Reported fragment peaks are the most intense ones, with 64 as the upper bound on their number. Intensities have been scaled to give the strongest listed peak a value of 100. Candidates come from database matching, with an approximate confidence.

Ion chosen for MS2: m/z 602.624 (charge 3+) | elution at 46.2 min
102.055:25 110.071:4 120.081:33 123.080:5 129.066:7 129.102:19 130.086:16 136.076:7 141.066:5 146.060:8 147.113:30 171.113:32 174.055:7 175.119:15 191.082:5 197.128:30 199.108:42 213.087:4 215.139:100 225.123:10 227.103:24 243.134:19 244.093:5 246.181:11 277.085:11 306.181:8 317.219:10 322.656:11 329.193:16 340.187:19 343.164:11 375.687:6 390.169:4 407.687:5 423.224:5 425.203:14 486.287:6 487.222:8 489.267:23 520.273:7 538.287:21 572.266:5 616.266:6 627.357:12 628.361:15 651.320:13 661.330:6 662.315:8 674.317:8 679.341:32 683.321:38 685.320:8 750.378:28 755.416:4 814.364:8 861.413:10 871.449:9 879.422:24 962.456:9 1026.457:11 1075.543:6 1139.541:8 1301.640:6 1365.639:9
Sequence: ELPTPELM[Oxidation]EAW[Trp->Kynurenin]GDAVK [probable]
Calculated monoisotopic mass: 1804.8553 Da; Share of listed intensity explained: 75%; Cleavages seen: 13 of 15; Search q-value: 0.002; Precursor neutral mass: 1804.850 Da; Residues the ladder does not order: E1-L2, G12-D13
Fragment annotation:
- 102.06: a1
- 129.10: y1-H2O
- 130.09: y1-NH3
- 147.11: y1
- 171.11: internal AV
- 199.11: internal PT
- 215.14: a2
- 225.12: b2-H2O
- 227.10: internal PE
- 243.13: b2
- 244.09: internal GDA
- 246.18: y2
- 277.09: internal M[Oxidation]E
- 317.22: y3
- 340.19: b3
- 343.16: internal GDAV
- 390.17: internal ELM[Oxidation]
- 423.22: b4-H2O
- 425.20: internal PTPE
- 487.22: internal PELM[Oxidation]
- 489.27: y5
- 520.27: b5-H2O
- 538.29: b5
- 616.27: internal PELM[Oxidation]E
- 651.32: y12-CH4SO++
- 661.33: y6-H2O
- 662.32: y6-NH3
- 674.32: y12-H2O++
- 679.34: y6
- 683.32: y12++
- 685.32: internal PTPELM[Oxidation]
- 750.38: y7
- 861.41: y8-H2O
- 879.42: y8
- 962.46: y9-CH4SO
- 1026.46: y9
- 1075.54: y10-CH4SO
- 1139.54: y10
- 1301.64: y12-CH4SO
- 1365.64: y12

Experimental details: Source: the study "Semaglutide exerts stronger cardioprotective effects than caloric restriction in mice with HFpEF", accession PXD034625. The sample was taken from Mus musculus. Recorded for this sample: material: blood plasma. Proteins were digested with trypsin. MS/MS fragmentation: HCD.